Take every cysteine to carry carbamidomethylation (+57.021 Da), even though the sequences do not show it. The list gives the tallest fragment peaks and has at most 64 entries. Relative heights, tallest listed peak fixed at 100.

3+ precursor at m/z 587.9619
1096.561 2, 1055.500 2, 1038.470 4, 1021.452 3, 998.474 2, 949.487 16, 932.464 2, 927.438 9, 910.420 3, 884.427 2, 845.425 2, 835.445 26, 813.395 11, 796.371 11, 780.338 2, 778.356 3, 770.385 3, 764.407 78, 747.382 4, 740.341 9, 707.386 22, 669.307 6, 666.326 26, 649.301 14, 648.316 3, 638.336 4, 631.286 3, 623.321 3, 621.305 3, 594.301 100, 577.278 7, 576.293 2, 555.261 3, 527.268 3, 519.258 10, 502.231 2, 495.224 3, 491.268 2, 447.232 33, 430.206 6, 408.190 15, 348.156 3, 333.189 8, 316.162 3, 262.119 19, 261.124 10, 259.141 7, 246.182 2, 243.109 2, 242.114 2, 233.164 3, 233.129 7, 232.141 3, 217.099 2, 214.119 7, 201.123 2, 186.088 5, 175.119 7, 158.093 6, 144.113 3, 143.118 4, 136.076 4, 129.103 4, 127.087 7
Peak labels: y1 +R 175.119 | y2 +G 232.141 | y3 +T 333.189 | y4 +N 447.232 | y5 +F 594.301 | y6 +L 707.386 | y7 +G 764.407 | y8 +A 835.445 | y9 +N 949.487 | y10 +F 1096.561 | b2 +[Carbamyl]-KS 259.141 | b4 +PY 519.258 | b5 +F 666.326 | b6 +F 813.395 | b7 +N 927.438 | b8 +A 998.474 | b9 +G 1055.500 | y1-NH3 158.093 | y3-NH3 316.162 | y4-NH3 430.206 | y5-H2O 576.293 | y5-NH3 577.278 | y7-NH3 747.382 | y9-NH3 932.464 | b2-NH3 242.114 | b4-NH3 502.231 | b5-H2O 648.316 | b5-NH3 649.301 | b6-NH3 796.371 | b7-NH3 910.420 | b9-NH3 1038.470 | a1 144.113 | a4 491.268 | a5 638.336 | internal-NA 186.088 | internal-PY-CO 233.129 | internal-NAG 243.109 | internal-PY 261.124 | internal-FN 262.119 | internal-SPY 348.156 | internal-PYF 408.190 | internal-SPYF 495.224 | internal-PYFF 555.261 | internal-PYFFN 669.307 | internal-PYFFNA 740.341 | immonium Y 136.076
Matches:
* [Carbamyl]-KSPYFFNAGLFNTGR - 85%
Modifications: carbamylation on the N-terminus; Molecular formula: C82H116N22O22; Share of listed intensity explained: 90%; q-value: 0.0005; Precursor neutral mass: 1760.864 Da; Order taken from the database: K1-S2, P3-Y4

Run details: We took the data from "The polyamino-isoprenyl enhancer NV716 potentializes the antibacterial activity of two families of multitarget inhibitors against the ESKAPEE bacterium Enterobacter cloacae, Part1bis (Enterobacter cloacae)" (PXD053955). Taxon: Enterobacter cloacae. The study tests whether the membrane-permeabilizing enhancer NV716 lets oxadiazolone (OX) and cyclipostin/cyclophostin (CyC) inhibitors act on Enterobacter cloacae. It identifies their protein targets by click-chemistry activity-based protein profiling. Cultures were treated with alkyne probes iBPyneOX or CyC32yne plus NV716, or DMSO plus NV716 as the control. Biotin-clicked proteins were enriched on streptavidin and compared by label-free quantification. Sample conditions: strain: ATCC 23355; material: cell lysate; extract: streptavidin enrichment of click-labelled proteins. Digestion: trypsin. Acquired on Q Exactive Plus. Charge deconvolution was applied to those fragments whose charge was readable.